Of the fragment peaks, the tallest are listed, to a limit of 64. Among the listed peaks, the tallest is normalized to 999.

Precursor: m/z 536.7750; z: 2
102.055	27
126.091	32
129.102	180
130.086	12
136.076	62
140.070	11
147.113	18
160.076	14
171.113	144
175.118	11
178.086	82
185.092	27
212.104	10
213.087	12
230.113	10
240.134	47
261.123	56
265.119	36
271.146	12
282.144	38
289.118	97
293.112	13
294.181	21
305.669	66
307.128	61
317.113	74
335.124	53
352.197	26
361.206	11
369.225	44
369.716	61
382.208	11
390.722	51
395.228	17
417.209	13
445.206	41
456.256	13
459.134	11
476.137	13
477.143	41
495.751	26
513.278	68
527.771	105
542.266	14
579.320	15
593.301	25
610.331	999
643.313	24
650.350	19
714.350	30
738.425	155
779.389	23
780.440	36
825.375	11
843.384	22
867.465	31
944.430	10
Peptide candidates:
1) [Acetyl]-YEKPGSPPR (99%)
Mods: acetylation on the N-terminus | Calculated monoisotopic mass: 1071.5349 Da | Share of listed intensity explained: 66% | Source protein: Fibronectin (FN1, P02751) | Residues the ladder does not order: none
Fragment assignments: y6 at 610.331, y7 at 738.425, p-H2O++ at 527.771, a1 at 178.086, b2-H2O at 317.113, y5 at 513.278, y6++ at 305.669, imm Y at 136.076, a2 at 307.128, y7++ at 369.716, b2 at 335.124, y3 at 369.225, b3-H2O at 445.206, int SPP at 282.144, y8 at 867.465, imm E at 102.055, int SP at 185.092, y3-NH3 at 352.197, y6-NH3 at 593.301, b4-H2O at 542.266, y4 at 456.256, y1 at 175.118, y7-NH3++ at 361.206

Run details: The sample originates from Homo sapiens. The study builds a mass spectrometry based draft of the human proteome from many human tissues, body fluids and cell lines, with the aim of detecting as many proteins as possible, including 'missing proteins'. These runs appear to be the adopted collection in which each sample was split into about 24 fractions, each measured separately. Digestion of the proteins employed trypsin. Which fragmentation method? HCD.